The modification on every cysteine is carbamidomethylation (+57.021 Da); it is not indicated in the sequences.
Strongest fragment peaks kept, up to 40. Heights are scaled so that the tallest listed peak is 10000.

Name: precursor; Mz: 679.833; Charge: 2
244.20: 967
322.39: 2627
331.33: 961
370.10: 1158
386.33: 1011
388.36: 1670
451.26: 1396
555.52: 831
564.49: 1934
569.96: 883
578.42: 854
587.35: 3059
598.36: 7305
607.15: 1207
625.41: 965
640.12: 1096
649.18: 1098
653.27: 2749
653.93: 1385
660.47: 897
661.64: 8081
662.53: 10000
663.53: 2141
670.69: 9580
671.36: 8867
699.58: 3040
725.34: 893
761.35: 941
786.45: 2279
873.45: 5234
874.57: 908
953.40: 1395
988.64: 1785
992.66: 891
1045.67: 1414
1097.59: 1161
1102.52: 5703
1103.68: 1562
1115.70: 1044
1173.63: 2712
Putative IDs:
1) GQAGGDSSTPIGSPK	99%
Chemical formula: C55H91N17O23; Monoisotopic mass: 1357.6474 Da; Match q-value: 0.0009; Species: Serendipita vermifera; Observed mass: 1357.651 Da; Order taken from the database: G1-Q2, P10-I11, P14-K15
Fragment ions:
244.20: 967 y2
322.39: 2627 none
331.33: 961 y3
370.10: 1158 none
386.33: 1011 none
388.36: 1670 y4
451.26: 1396 none
555.52: 831 none
564.49: 1934 none
569.96: 883 none
578.42: 854 none
587.35: 3059 y13(2+)
598.36: 7305 y6
607.15: 1207 none
625.41: 965 none
640.12: 1096 none
649.18: 1098 none
653.27: 2749 none
653.93: 1385 none
660.47: 897 b8
661.64: 8081 none
662.53: 10000 none
663.53: 2141 none
670.69: 9580 parent-18(2+)
671.36: 8867 none
699.58: 3040 y7
725.34: 893 none
761.35: 941 b9
786.45: 2279 y8
873.45: 5234 y9
874.57: 908 y9+i
953.40: 1395 b11-18
988.64: 1785 y10
992.66: 891 none
1045.67: 1414 y11
1097.59: 1161 b13-18
1102.52: 5703 y12
1103.68: 1562 y12+i
1115.70: 1044 b13
1173.63: 2712 y13

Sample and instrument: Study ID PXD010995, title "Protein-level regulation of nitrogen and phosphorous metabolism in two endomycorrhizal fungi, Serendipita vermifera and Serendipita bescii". Source organism: Serendipita vermifera MAFF 305830. Sample details: method: 2D LC-MS/MS, LTQ Orbitrap. Proteolysis: trypsin. Fragment tolerance: 0.5 m/z.